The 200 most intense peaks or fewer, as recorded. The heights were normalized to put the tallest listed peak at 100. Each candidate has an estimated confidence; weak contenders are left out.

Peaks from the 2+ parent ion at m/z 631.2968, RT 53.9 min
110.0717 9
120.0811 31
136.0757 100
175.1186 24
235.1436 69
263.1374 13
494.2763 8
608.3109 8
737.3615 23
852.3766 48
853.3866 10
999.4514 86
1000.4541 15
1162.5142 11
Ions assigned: 120.0811 F immonium, 136.0757 Y immonium, 175.1186 y1+, 235.1436 a2+, 263.1374 b2+, 494.2763 y4+, 608.3109 y5+, 737.3615 y6+, 852.3766 y7+, 853.3866 y7+ isotope, 999.4514 y8+, 1000.4541 y8+ isotope, 1162.5142 y9+
First choice: VYFDENGVYR (confident, 99%)
Mods: none
Monoisotopic mass: 1260.5775 Da
Mass error: +1.2 ppm
Bond coverage: 7 of 9
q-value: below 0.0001
Protein match: Glucosyltransferase-SI (gtfC, P13470)
Protein's organism: Streptococcus mutans
Observed mass: 1260.579 Da
Order not shown by the fragments: G7-Y9

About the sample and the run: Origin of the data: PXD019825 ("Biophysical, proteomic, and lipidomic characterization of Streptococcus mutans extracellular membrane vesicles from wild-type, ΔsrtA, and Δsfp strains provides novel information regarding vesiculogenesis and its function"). Taxon: Streptococcus mutans serotype C. The sample: material: cytoplasmic membrane; medium: Terleckyj defined medium; genotype: srtA deletion. Digest: trypsin. The instrument was Q Exactive HF.